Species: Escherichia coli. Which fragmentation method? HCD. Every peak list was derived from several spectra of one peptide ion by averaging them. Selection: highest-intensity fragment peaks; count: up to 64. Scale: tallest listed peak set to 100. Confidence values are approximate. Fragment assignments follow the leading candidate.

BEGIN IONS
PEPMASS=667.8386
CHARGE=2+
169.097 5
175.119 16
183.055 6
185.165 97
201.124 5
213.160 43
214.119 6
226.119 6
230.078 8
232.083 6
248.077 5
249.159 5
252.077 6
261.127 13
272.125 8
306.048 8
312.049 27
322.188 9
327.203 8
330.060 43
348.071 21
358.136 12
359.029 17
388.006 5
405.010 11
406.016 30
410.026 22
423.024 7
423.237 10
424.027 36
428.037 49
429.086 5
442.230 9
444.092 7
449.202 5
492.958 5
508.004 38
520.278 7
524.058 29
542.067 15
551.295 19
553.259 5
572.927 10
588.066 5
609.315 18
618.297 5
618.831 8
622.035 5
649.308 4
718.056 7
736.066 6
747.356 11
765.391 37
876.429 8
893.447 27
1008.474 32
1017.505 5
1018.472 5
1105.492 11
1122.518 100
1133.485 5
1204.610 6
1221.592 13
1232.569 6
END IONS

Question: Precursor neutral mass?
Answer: That works out to 1333.663 Da: (m/z − 1.00728) × 2.

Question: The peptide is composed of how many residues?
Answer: 11 residues.

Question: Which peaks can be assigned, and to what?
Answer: 175.119: y1 | 322.188: y2 | 423.237: y3 | 551.295: y4 | 765.391: y6 | 893.447: y7 | 1008.474: y8 | 1122.518: y9 | 1221.592: y10 | 213.160: b2 | 327.203: b3 | 442.230: b4 | 876.429: y7-17 | 1105.492: y9-17 | 553.259: b5-17 | 185.165: a2 | 214.119: int(VN) | 230.078: int(ND) | 358.136: int(NDQ)

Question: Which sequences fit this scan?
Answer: IVNDQVDQTFR 0.99

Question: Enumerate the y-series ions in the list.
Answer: y1, y2, y3, y4, y6, y7, y8, y9 and y10.